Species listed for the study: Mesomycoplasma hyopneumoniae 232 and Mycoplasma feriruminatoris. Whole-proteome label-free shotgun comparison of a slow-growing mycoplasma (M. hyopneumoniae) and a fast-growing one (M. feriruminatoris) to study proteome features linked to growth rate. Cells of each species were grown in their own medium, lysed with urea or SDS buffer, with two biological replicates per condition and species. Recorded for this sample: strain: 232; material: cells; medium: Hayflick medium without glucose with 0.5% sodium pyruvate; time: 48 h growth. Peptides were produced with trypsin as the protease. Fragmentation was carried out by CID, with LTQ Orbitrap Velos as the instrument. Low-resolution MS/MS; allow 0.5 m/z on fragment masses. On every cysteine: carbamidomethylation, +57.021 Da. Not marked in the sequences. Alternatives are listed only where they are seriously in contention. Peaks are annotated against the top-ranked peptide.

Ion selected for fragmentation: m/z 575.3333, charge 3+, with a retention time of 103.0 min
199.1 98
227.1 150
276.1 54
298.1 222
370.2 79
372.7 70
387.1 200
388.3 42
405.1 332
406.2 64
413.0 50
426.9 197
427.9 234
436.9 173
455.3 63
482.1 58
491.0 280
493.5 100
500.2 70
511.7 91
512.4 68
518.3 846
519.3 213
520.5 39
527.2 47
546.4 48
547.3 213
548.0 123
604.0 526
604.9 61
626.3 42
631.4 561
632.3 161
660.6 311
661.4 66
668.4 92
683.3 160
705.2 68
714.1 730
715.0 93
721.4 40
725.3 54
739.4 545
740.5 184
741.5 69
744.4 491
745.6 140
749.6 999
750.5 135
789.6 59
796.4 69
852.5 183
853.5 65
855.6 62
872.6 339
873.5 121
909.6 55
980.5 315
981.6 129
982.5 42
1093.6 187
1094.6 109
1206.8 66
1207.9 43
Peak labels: 276.1 (y2 +EK); 405.1 (y3 +E); 518.3 (y4 +I); 631.4 (y5 +L); 744.4 (y6 +L); 372.7 (y6++); 872.6 (y7 +Q); 436.9 (y7++); 493.5 (y8++ +I); 714.1 (y13++); 749.6 (y14++ +A); 227.1 (b2 +LL); 298.1 (b3 +A); 668.4 (b7); 739.4 (b8 +A); 370.2 (b8++); 852.5 (b9 +I); 426.9 (b9++); 980.5 (b10 +Q); 491.0 (b10++); 1093.6 (b11 +L); 547.3 (b11++); 1206.8 (b12 +L); 604.0 (b12++); 660.6 (b13++ +I); 789.6 (b15++ +EE); 387.1 (y3-H2O); 500.2 (y4-H2O); 721.4 (b8-H2O); 199.1 (a2); 406.2 (y3 isotope); 519.3 (y4 isotope); 632.3 (y5 isotope); 740.5 (b8 isotope); 745.6 (y6 isotope); 853.5 (b9 isotope); 873.5 (y7 isotope); 981.6 (b10 isotope); 1094.6 (b11 isotope); 1207.9 (b12 isotope)
Sequence: LLAPGTDAIQLLIEEK
Assignment confidence: 99%
Mods: none; Theoretical neutral mass: 1722.9768 Da; Precursor mass error: +0.8 ppm; Bonds covered: 11 of 15; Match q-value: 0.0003; Protein match: Fructose-bisphosphate aldolase (fba, Q602D6); Position in protein: 262-277; Organism: Mesomycoplasma hyopneumoniae; Stretches of unproven order: P4-D7